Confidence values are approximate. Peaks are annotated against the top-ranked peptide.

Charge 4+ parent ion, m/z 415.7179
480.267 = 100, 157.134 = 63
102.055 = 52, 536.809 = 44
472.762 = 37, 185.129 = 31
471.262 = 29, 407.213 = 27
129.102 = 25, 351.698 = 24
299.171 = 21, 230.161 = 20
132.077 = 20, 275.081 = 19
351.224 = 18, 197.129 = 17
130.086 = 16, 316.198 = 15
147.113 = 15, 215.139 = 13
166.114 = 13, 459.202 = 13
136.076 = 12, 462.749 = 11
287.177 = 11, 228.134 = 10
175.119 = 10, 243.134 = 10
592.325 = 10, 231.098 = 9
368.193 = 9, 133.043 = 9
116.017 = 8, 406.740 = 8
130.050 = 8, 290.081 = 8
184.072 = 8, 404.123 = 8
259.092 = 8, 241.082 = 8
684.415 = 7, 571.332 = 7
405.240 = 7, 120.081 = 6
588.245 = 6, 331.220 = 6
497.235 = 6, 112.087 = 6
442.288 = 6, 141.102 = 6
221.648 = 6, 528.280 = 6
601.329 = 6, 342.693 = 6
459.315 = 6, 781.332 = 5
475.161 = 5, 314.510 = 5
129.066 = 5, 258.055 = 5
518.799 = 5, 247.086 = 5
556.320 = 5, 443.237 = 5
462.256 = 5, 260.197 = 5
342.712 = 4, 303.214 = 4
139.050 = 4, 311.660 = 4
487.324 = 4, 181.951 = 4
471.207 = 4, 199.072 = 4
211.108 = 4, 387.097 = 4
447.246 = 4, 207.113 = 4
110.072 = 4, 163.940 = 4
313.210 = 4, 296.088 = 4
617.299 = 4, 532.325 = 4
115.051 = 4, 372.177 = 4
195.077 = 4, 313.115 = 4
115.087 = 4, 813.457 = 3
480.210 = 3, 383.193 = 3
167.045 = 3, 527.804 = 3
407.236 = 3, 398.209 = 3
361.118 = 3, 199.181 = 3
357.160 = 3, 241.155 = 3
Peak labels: 147.113 is y1; 303.214 is y2; 459.315 is y3; 230.161 is y3^2; 351.224 is y5^2; 480.267 is y7^2; 536.809 is y8^2; 601.329 is y9^2; 185.129 is b2; 299.171 is b3; 459.202 is b4; 588.245 is b5; 129.102 is y1-H2O; 130.086 is y1-NH3; 442.288 is y3-NH3; 221.648 is y3-NH3^2; 571.332 is y4-NH3; 684.415 is y5-NH3; 342.712 is y5-NH3^2; 813.457 is y6-NH3; 406.740 is y6-H2O^2; 407.236 is y6-NH3^2; 471.262 is y7-H2O^2; 527.804 is y8-H2O^2; 592.325 is y9-H2O^2; 157.134 is a2; 215.139 is internal EI-CO; 228.134 is internal LN; 231.098 is internal EE-CO; 241.082 is internal EE-H2O; 243.134 is internal EI; 247.086 is internal NC(cam)-CO; 259.092 is internal EE; 275.081 is internal NC(cam); 290.081 is internal C(cam)E; 313.210 is internal RR; 372.177 is internal EIE; 404.123 is internal NC(cam)E; 528.280 is internal ELER; 102.055 is Imm-E; 112.087 is Imm-R-NH3; 133.043 is Imm-C(cam)
Candidate: ALNC(cam)EIEELERRK [99%]
Mods: carbamidomethylation on C4
Formula: C68H118N22O24S
Calculated mass: 1658.8410 Da
Precursor mass error: +0.9 ppm
Intensity explained: 61%
Bonds covered: 9 of 12
Source protein: Structural maintenance of chromosomes protein 2 (Smc2, Q8CG48)
Position in protein: 276-288
Taxon: Mus musculus
Measured neutral mass: 1658.842 Da

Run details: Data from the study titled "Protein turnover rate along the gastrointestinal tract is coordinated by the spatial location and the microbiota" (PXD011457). Origin (species): Mus musculus. Proteins were subjected to digestion with trypsin. Fragment ions were generated by HCD.